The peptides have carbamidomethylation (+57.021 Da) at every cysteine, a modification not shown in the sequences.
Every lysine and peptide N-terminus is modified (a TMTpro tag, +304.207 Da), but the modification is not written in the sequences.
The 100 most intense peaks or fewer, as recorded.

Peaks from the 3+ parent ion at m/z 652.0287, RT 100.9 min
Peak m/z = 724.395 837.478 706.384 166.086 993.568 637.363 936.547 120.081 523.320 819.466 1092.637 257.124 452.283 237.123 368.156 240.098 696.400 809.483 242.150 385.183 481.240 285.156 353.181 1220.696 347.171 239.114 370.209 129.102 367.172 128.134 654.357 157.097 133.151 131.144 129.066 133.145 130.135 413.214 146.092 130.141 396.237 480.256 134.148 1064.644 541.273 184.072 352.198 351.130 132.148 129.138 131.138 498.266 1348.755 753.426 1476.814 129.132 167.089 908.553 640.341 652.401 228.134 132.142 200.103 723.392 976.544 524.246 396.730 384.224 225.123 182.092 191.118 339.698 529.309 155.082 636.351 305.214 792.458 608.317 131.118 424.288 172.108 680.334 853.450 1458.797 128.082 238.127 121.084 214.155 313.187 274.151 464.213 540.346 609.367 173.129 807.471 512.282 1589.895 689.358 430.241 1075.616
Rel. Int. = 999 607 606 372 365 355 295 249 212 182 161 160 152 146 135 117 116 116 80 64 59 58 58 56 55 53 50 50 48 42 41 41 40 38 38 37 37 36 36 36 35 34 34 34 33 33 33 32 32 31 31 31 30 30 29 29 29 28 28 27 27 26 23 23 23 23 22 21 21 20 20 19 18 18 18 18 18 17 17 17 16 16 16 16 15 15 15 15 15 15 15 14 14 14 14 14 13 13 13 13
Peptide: FANSLVGVQQQLQAF (very high, 99%)
Mods: only the fixed ones
Precursor mass error: -0.1 ppm
Explained intensity: 83%
Protein's organism: Rattus norvegicus
Measured neutral mass: 1953.064 Da
Termini: one end was not made by the enzyme
Order not shown by the fragments: none
Peak identities:
120.081  immonium F
121.084  immonium F 13C
128.134  tag reporter
129.102  internal-VG-CO
129.132  tag reporter
129.138  tag reporter
130.135  tag reporter
130.141  tag reporter
131.138  tag reporter
131.144  tag reporter
132.142  tag reporter
132.148  tag reporter
133.145  tag reporter
133.151  tag reporter
134.148  tag reporter
157.097  internal-VG
166.086  y1+
167.089  y1+ 13C
172.108  internal-QA-CO
200.103  internal-QA
214.155  internal-QL-CO
228.134  internal-VQ
237.123  y2+
238.127  y2+ 13C
242.150  internal-QL
257.124  internal-QQ
285.156  internal-GVQ
305.214  intact tag
313.187  internal-LQA
347.171  y3-H2O+
370.209  internal-QQL
384.224  internal-VGVQ
385.183  internal-QQQ
413.214  internal-GVQQ
424.288  a1+
452.283  b1+
498.266  internal-QQQL
523.320  b2+
609.367  a3+
637.363  b3+
696.400  a4+
706.384  b4-H2O+
724.395  b4+
809.483  a5+
819.466  b5-H2O+
837.478  b5+
908.553  a6+
936.547  b6+
976.544  b7-NH3+
993.568  b7+
1064.644  a8+
1075.616  b8-NH3+
1092.637  b8+
1220.696  b9+
1348.755  b10+
1458.797  b11-H2O+
1476.814  b11+
1589.895  b12+

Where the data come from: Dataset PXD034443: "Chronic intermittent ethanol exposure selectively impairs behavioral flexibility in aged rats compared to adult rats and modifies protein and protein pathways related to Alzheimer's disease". The origin of the sample is Rattus norvegicus. Sample conditions: material: hippocampus; time: aged (70 weeks old at start); tmt mix: ethanol gavage and water gavage rats; fraction: 13. Digestion protease: trypsin. Data were collected on Q Exactive HF.